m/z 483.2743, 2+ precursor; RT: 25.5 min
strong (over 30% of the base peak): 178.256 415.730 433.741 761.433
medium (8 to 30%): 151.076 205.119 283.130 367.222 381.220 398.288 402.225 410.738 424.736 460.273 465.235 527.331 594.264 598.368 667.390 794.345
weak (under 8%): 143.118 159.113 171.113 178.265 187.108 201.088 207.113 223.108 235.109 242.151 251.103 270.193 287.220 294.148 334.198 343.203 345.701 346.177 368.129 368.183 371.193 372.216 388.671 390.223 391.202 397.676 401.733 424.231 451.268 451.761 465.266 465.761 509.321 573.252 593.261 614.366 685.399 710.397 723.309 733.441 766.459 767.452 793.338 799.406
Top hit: RLKEAYSV (0.99)
Formula: C43H72N12O13 | Calculated monoisotopic mass: 964.5342 Da | Error: -0.1 ppm | Cleavages seen: 6 of 7 | Taxon: Homo sapiens | Measured neutral mass: 964.534 Da | Residues the ladder does not order: R1-L2
Ions assigned: 187.108 is y2-H2O; 205.119 is y2; 270.193 is b2; 368.183 is y3; 372.216 is b6-H2O 2+; 381.220 is b6 2+; 398.288 is b3; 415.730 is b7-H2O 2+; 424.736 is b7 2+; 509.321 is b4-H2O; 527.331 is b4; 598.368 is b5; 733.441 is a6; 761.433 is b6
Probably mixed in: GLAEDSPKM(+15.99), 2+, precursor 482.23. Ions: 171.113 is b2; 242.151 is b3; 294.148 is y2; 371.193 is b4; 391.202 is y3; 573.252 is b6; 593.261 is y5; 793.338 is y7

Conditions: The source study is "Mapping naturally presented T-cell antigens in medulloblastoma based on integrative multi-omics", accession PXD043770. The sample was prepared from Homo sapiens. Sample details: material: brain tumor tissue; clinical group: medulloblastoma; extract: HLA class I immunoprecipitation (W6/32). There was no protease digestion in this experiment. Fragmentation: CID; instrument: Orbitrap Fusion Lumos.